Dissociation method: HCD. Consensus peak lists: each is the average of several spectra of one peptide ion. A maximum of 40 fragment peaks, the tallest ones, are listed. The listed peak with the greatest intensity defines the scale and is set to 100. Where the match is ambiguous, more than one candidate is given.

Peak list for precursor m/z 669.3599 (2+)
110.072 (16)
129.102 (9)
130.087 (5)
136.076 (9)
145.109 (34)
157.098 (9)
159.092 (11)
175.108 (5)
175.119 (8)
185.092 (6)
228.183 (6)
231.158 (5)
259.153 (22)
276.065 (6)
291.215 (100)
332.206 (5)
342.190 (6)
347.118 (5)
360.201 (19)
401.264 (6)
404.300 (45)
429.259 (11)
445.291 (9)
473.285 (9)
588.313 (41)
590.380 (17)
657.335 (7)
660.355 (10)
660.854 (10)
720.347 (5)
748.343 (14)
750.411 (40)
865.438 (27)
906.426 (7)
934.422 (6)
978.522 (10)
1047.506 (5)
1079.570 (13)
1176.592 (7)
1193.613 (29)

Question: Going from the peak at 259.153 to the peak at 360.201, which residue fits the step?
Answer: The observed gap, 101.048, agrees with the residue mass of threonine (T), 101.048.

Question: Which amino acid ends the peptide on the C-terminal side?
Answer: That is lysine (K).

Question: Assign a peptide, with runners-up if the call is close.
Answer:
* [iTRAQ4plex]-NTIDC[Carbamidomethyl]WIK[iTRAQ4plex] (prob. 0.99)

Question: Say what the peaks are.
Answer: 291.215 [y1], 404.300 [y2], 590.380 [y3], 750.411 [y4], 865.438 [y5], 978.522 [y6], 1079.570 [y7], 259.153 [b1], 360.201 [b2], 473.285 [b3], 588.313 [b4], 748.343 [b5], 934.422 [b6], 1047.506 [b7], 342.190 [b2-H2O], 231.158 [a1], 332.206 [a2], 445.291 [a3], 720.347 [a5], 906.426 [a6], 660.355 [precursor-H2O 2+], 660.854 [precursor-NH3 2+], 276.065 [int(DC[Carbamidomethyl])], 347.118 [int(C[Carbamidomethyl]W)], 159.092 [imm(W)], 145.109 [cleaved tag]

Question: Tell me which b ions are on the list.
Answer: b1, b2, b3, b4, b5, b6 and b7.

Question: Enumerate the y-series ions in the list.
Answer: y1, y2, y3, y4, y5, y6 and y7.

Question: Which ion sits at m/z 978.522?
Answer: You are looking at y6 at m/z 978.522, which corresponds to the last 6 residues (IDCWIK), charge 1+.